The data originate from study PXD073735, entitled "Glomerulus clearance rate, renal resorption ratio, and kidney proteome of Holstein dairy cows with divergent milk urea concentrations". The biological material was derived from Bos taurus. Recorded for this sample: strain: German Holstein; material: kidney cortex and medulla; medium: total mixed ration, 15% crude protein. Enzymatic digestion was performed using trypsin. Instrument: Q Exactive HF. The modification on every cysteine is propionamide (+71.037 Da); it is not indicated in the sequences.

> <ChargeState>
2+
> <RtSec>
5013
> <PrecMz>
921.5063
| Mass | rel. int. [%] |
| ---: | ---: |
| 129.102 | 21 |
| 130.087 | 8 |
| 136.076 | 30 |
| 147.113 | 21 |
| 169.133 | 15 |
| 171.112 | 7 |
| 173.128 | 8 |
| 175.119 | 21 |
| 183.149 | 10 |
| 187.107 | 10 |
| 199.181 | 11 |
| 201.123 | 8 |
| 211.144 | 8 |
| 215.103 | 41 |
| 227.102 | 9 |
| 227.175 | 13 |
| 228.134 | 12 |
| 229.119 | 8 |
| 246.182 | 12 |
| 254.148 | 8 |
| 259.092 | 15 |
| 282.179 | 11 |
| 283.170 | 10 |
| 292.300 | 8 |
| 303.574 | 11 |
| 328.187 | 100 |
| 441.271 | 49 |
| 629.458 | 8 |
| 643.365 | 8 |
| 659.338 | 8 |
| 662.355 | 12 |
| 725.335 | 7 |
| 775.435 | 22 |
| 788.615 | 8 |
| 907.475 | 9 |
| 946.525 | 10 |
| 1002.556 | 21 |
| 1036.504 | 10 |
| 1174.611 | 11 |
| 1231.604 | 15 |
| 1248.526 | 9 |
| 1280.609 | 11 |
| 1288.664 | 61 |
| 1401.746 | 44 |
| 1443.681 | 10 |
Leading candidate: DVLILGGGDGGILCEIVK
Reliability: 0.99
Elemental formula: C81H140N20O26S; Monoisotopic mass: 1840.9968 Da; Precursor mass error: +0.7 ppm; Explained intensity: 62%; Bonds covered: 10 of 17; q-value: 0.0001; From protein: Spermine synthase (SMS, Q3SZA5); Position in protein: 192-209; Organism: Bos taurus; Neutral mass: 1840.998 Da; Residues the ladder does not order: D1-V2, G8-D9, G10-I12, C14-I16
Peaks accounted for:
y_1-H2O	129.102
y_1-NH3	130.087
y_1	147.113
internal LG	171.112
a_2	187.107
internal LI-CO	199.181
b_2	215.103
internal LI	227.175
internal LGG	228.134
y_2	246.182
b_3	328.187
b_4	441.271
y_5	662.355
y_6	775.435
y_9	1002.556
y_11	1174.611
y_13	1288.664
y_14	1401.746